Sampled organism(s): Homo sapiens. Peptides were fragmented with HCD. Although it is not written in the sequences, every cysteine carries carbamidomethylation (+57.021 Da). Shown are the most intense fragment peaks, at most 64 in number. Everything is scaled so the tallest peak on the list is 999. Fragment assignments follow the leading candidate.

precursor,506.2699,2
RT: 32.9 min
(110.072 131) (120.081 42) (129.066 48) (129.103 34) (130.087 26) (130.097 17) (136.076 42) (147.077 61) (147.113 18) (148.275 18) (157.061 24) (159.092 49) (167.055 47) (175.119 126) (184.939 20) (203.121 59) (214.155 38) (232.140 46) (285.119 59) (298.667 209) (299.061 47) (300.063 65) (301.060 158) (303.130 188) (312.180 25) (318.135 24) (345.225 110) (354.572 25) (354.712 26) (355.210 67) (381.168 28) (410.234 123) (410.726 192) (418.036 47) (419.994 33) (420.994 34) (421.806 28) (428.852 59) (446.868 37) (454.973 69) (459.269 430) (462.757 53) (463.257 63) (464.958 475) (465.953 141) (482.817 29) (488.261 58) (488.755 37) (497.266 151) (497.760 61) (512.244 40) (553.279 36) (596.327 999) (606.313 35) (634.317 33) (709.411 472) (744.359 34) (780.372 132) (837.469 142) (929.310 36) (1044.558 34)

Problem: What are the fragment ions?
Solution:
m/z 175.119: y1
m/z 232.140: y2
m/z 345.225: y3
m/z 459.269: y4
m/z 596.327: y5
m/z 298.667: y5(2+)
m/z 709.411: y6
m/z 355.210: y6(2+)
m/z 837.469: y7
m/z 462.757: y8(2+)
m/z 303.130: b3
m/z 553.279: b5
m/z 410.726: y7-17(2+)
m/z 157.061: b2-18
m/z 285.119: b3-18
m/z 147.077: a2
m/z 497.266: precursor-18(2+)
m/z 497.760: precursor-17(2+)
m/z 110.072: immonium H

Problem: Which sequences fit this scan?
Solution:
#1 SSQIHNLGR	99%

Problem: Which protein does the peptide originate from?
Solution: Lysyl oxidase homolog 3 (LOXL3, P58215), residues 581 to 589.

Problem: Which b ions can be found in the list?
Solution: b3 and b5.

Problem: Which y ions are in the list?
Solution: y1, y2, y3, y4, y5, y6, y7 and y8.